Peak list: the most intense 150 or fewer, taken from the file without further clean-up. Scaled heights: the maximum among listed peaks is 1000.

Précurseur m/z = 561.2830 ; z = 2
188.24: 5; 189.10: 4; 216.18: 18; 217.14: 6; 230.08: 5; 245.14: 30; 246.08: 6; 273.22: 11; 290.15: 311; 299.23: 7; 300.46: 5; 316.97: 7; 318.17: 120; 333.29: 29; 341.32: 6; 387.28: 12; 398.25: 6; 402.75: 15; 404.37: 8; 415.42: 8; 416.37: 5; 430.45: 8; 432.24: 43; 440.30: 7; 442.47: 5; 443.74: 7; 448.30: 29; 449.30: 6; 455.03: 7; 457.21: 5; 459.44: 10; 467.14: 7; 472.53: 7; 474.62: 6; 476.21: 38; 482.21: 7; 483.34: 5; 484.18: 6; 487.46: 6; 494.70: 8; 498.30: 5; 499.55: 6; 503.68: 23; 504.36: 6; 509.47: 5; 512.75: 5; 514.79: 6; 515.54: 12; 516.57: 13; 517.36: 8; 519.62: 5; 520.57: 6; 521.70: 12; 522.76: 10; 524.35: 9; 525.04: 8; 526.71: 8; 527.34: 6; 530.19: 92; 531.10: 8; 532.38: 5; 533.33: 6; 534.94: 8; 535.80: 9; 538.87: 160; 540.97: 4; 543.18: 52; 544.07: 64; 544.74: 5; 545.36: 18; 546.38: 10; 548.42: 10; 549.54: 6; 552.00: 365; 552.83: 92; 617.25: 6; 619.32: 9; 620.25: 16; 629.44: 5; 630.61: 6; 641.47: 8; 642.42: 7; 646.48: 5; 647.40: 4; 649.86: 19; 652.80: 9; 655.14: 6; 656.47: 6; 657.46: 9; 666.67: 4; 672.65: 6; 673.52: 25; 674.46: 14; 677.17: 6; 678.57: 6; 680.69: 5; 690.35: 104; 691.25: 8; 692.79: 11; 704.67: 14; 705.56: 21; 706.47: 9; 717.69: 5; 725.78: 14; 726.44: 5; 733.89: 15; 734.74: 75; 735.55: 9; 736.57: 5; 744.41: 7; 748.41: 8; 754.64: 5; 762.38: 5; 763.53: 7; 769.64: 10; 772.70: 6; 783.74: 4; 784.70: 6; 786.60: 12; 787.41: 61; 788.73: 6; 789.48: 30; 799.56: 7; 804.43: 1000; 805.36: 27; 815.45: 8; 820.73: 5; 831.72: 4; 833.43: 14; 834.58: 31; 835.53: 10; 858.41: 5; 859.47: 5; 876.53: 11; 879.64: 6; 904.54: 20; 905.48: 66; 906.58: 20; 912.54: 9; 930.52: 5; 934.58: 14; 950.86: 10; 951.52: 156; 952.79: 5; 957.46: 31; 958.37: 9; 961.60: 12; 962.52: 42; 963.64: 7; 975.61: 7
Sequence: (+57.02)-LFNQNDSVK (confidence 0.80)
Precursor neutral mass: 1120.551 Da
Peak labels:
- 290.15: a2+
- 318.17: b2+
- 333.29: y3+
- 432.24: b3+
- 448.30: y4+
- 449.30: y4+ M+1
- 476.21: y8++
- 552.00: precursor-H2O++
- 690.35: y6+
- 691.25: y6+ M+1
- 787.41: y7-NH3+
- 789.48: b6+
- 804.43: y7+
- 805.36: y7+ M+1
- 951.52: y8+
- 957.46: b8-H2O+
- 958.37: b8-H2O+ M+1

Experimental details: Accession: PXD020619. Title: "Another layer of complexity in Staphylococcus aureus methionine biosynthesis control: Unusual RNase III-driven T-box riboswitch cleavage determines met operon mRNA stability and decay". Derived from Staphylococcus aureus subsp. aureus str. Newman. The study examines how a T-box riboswitch and RNase III/RNase J-mediated RNA decay control the methionine biosynthesis operon metICFE-mdh in Staphylococcus aureus. For proteomics, bacteria grown in chemically defined medium without methionine were given methionine and sampled over time, both for label-free protein quantification and for protein half-life determination by a SILAC-style heavy/light arginine and lysine medium switch. The digestion used trypsin. The spectra were recorded with CID fragmentation. Expect fragment mass errors of up to 0.5 m/z.